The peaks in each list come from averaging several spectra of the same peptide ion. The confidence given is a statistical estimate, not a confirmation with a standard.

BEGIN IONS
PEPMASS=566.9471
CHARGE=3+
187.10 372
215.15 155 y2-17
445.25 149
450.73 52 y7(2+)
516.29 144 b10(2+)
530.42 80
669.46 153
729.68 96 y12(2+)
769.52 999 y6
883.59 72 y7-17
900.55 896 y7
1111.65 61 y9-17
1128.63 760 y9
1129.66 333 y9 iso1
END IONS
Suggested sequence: GIADDVDLMTWLHGR (fairly confident, 90%)
Modified residues: none; Theoretical neutral mass: 1697.8195 Da; Order not shown by the fragments: G1-A3, D4-V6, D7-L8, W11-R15

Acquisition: In terms of species, the sample is from Zea mays. Precursor fragmentation: HCD. MS2 resolution: low (0.5 m/z tolerance).